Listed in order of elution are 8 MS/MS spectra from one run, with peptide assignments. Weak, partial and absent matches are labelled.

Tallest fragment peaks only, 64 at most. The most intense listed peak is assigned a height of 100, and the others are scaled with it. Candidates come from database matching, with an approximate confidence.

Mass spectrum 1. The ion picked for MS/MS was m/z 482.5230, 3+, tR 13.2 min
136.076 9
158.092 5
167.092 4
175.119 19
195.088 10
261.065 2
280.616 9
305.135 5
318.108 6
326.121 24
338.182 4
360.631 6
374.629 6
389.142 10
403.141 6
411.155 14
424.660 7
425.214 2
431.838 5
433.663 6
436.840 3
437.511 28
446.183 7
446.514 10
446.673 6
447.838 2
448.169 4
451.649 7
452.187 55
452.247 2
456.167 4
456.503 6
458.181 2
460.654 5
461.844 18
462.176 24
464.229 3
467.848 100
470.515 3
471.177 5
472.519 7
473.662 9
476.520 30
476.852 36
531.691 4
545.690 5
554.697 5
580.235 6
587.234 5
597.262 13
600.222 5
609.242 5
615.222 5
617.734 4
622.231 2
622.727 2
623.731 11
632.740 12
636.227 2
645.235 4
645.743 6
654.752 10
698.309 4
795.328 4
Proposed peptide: no confident match

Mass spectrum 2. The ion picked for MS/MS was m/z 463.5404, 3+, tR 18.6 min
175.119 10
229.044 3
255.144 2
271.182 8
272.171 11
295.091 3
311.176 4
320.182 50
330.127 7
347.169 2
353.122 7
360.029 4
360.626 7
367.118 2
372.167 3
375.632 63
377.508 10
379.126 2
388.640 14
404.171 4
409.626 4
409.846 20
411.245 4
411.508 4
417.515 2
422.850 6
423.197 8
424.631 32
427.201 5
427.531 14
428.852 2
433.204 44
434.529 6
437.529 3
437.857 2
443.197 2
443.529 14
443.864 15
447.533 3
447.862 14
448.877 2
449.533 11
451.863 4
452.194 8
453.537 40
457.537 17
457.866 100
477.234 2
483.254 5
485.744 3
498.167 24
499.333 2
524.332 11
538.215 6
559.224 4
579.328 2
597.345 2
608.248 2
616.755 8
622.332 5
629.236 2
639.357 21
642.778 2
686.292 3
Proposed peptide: unassigned

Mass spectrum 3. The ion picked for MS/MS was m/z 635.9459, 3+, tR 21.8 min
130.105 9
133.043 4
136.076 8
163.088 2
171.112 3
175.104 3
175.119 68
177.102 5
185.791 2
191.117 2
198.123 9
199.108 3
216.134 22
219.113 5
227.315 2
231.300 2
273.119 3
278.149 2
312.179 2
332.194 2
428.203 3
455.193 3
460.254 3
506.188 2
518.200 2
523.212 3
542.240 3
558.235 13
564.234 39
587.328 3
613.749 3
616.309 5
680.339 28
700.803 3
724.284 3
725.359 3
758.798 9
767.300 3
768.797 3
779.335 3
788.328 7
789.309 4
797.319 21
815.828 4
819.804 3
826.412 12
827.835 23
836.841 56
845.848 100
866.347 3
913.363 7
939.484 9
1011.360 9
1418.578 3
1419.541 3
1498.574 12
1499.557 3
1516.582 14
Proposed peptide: SKPGAAMVEMADGYAVDR plus a calcium ion in place of two protons (+37.947 Da), site not determined - 40%
Fragment matches: imm Y = 136.076 | internal AV = 171.112 | y1 = 175.119 | b2-H2O = 198.123 | b2-NH3 = 199.108 | b2 = 216.134 | y2-NH3 = 273.119 | y4 = 460.254 | y9^2 = 518.200 | y16^3 = 564.234 | b12^2 = 613.749 | y6 = 680.339 | y13-H2O^2 = 724.284 | b8-NH3 = 725.359 | y14^2 = 768.797 | y15-H2O^2 = 788.328 | y15^2 = 797.319 | y16-H2O^2 = 836.841 | y16^2 = 845.848 | b17^2 = 866.347

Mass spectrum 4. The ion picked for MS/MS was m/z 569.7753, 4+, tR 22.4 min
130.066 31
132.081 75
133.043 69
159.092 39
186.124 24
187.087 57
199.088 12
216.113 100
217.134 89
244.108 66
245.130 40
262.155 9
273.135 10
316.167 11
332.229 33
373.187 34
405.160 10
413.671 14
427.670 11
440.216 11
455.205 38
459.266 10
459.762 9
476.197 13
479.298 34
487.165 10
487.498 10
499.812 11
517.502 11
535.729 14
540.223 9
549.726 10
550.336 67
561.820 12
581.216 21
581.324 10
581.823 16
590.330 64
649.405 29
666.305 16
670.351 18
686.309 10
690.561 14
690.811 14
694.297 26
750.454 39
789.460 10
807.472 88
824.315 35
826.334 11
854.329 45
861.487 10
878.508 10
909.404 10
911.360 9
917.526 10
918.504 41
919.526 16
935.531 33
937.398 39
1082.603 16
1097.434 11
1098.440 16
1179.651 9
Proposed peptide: GWGPHC(cam)EIC(cam)PFQGTVAFKK(cam) - 60%; else GWGPHC(cam)EIC(cam)PFQGTVAFK(cam)K - 15%
The fragments leave the site open.
Fragment matches, taking the likeliest candidate: imm C(cam) = 133.043 | imm W = 159.092 | y1-H2O = 186.124 | a2 = 216.113 | internal PF-CO = 217.134 | b2 = 244.108 | internal PF = 245.130 | a3 = 273.135 | y2 = 332.229 | internal PFQ = 373.187 | internal C(cam)PF = 405.160 | y8-H2O^2 = 459.266 | y3 = 479.298 | internal HC(cam)EI = 540.223 | y4 = 550.336 | y10-H2O^2 = 581.324 | y10^2 = 590.330 | y5 = 649.405 | y11^2 = 670.351 | y6 = 750.454 | y7-H2O = 789.460 | y7 = 807.472 | b7 = 824.315 | a8 = 909.404 | y8-H2O = 917.526 | y8-NH3 = 918.504 | y8 = 935.531 | b8 = 937.398 | y9 = 1082.603 | b9 = 1097.434 | y10 = 1179.651

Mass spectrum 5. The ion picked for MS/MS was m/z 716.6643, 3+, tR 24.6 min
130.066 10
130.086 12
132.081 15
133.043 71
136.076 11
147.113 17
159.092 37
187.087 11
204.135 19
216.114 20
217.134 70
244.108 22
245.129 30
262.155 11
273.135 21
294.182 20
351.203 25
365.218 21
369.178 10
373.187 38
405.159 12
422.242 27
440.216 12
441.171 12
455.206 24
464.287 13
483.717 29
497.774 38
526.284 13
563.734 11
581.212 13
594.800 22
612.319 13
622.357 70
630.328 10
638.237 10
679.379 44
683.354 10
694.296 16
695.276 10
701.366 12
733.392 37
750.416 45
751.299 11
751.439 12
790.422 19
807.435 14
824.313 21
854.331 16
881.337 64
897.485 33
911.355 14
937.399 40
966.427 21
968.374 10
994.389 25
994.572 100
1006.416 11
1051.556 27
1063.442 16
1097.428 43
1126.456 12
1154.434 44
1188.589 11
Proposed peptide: unknown

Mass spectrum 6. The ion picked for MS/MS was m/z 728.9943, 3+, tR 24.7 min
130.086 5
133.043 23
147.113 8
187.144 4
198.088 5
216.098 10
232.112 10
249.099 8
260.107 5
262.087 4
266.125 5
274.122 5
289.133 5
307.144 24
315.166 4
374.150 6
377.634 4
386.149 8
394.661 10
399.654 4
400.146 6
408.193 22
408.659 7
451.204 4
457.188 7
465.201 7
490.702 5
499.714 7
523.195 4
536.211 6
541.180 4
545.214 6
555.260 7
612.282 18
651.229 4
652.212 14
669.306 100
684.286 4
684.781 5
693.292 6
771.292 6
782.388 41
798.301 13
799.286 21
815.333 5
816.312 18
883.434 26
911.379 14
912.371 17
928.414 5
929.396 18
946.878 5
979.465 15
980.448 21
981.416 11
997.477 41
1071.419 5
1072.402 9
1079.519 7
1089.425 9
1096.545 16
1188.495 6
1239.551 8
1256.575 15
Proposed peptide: QHN(deam)C(cam)QFLC(cam)VNTIGGFTC(cam)K - 45%; else QHN(deam)C(cam)QFLC(cam)VNTLGGFTC(cam)K - 45%; else QHNC(cam)Q(deam)FLC(cam)VNTIGGFTC(cam)K - 5%
Fragment matches, taking the likeliest candidate: y1-NH3 = 130.086 | imm C(cam) = 133.043 | y1 = 147.113 | internal NT-H2O = 198.088 | internal NT = 216.098 | internal C(cam)V-CO = 232.112 | b2-NH3 = 249.099 | internal C(cam)V = 260.107 | b4-H2O^2 = 262.087 | b2 = 266.125 | internal LC(cam) = 274.122 | y2-H2O = 289.133 | y2 = 307.144 | internal VNT = 315.166 | internal C(cam)VN = 374.150 | b6-H2O^2 = 399.654 | b6-NH3^2 = 400.146 | y3 = 408.193 | b6^2 = 408.659 | b7^2 = 465.201 | b8-H2O^2 = 536.211 | b4 = 541.180 | b8^2 = 545.214 | y4 = 555.260 | y5 = 612.282 | b5-H2O = 651.229 | b5-NH3 = 652.212 | y6 = 669.306 | b11-H2O^2 = 693.292 | y7 = 782.388 | b6-H2O = 798.301 | b6-NH3 = 799.286 | b6 = 816.312 | y8 = 883.434 | b7-H2O = 911.379 | b7-NH3 = 912.371 | b7 = 929.396 | y9-H2O = 979.465 | y9-NH3 = 980.448 | y9 = 997.477 | b8-H2O = 1071.419 | b8-NH3 = 1072.402 | y10-NH3 = 1079.519 | b8 = 1089.425 | y10 = 1096.545 | b9 = 1188.495 | y11-NH3 = 1239.551 | y11 = 1256.575

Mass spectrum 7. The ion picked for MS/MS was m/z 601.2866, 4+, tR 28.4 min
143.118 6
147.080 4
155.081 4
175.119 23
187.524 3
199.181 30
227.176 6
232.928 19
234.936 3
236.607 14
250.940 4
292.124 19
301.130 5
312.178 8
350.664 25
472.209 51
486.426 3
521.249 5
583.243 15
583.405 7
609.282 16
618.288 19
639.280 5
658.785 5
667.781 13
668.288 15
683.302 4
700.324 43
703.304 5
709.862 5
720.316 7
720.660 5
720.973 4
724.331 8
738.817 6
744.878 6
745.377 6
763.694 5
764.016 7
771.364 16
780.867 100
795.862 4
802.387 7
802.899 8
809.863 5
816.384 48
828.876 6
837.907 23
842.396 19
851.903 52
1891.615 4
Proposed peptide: LLQDEFPGIPSPLDAAVEC(cam)HR, carrying a potassium ion in place of a proton (+37.956 Da) at an undetermined site - 90%
Protein's organism: Homo sapiens
Fragment matches: y1 = 175.119 | a2 = 199.181 | b2 = 227.176 | y3^2 = 236.607 | y4-H2O^2 = 292.124 | y4^2 = 301.130 | y2 = 312.178 | y5^2 = 350.664 | y3 = 472.209 | y4-H2O = 583.243 | y18^3 = 683.302 | y5 = 700.324 | y6 = 771.364 | y15^2 = 828.876 | y7 = 842.396

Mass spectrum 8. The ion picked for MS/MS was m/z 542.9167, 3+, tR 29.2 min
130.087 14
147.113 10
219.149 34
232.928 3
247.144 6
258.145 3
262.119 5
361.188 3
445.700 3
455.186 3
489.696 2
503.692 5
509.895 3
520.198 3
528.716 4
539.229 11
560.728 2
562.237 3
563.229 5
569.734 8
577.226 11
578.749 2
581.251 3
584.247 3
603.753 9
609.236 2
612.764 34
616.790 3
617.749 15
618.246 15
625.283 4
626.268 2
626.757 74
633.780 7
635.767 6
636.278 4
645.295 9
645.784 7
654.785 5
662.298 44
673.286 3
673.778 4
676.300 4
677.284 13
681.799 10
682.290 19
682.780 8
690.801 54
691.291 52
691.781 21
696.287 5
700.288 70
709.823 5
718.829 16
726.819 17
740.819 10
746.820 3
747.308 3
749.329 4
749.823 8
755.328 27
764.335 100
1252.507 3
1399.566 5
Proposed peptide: VFNVFC(cam)LYGNVEK with a potassium ion in place of a proton (+37.956 Da) (unlocalised) - 85%
Protein's organism: Homo sapiens
Fragment matches: y1-NH3 = 130.087 | y1 = 147.113 | a2 = 219.149 | b2 = 247.144 | b3 = 361.188 | y12^3 = 509.895 | y5 = 584.247 | y10^2 = 633.780 | y11-H2O^2 = 681.799 | y11-NH3^2 = 682.290 | y11^2 = 690.801 | y6 = 747.308 | y12-H2O^2 = 755.328 | y12^2 = 764.335

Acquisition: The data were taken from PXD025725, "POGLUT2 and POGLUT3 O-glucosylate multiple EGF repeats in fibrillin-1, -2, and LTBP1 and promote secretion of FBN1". Sampled organism(s): Homo sapiens. Sample conditions: strain: HEK293T; material: recombinant protein purified from conditioned medium; genotype: wild type; protein: FBN1 C-terminal fragment. Peptides were generated by digestion with trypsin. The instrument was Q Exactive, and the fragmentation method was HCD.